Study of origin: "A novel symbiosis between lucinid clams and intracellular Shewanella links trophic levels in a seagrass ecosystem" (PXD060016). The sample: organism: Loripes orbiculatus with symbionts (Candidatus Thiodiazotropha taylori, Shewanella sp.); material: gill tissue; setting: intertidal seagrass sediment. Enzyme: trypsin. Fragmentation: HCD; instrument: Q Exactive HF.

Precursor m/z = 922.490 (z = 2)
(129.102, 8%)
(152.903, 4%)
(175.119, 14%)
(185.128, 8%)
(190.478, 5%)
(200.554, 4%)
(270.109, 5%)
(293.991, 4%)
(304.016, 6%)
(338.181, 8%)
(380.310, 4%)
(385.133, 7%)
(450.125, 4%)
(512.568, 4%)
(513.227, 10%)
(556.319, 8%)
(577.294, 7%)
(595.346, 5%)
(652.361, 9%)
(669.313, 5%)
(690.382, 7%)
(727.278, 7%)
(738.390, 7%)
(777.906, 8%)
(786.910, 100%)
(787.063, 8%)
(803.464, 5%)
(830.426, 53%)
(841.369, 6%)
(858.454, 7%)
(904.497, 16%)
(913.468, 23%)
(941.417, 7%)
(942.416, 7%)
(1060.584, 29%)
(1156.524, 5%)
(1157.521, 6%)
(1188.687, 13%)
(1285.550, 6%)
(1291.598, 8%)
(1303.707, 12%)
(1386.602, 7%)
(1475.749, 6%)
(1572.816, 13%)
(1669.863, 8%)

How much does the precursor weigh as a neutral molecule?
(m/z − 1.00728) × 2 = 1842.965 Da.

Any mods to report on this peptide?
Yep: carbamidomethylation on C14.

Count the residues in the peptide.
It contains 18 residues.

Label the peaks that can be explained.
786.910 is y(15)(2+), 830.426 is y(16)(2+), 1060.584 is y(10), 913.468 is p-H2O(2+), 904.497 is y(8), 175.119 is y(1), 1572.816 is y(15), 1188.687 is y(11), 1303.707 is y(12), 513.227 is internal-PGDDK, 652.361 is y(12)(2+), 1669.863 is b(17), 777.906 is y(15)-H2O(2+), 185.128 is b(2), 738.390 is y(14)(2+), 577.294 is y(5), 385.133 is internal-PGDD, 690.382 is y(6), 1475.749 is y(14), 803.464 is y(7), 270.109 is internal-PGD

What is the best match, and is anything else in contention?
{"ALSPGDDKGVTLLC(+57.02)GGKR": 0.99}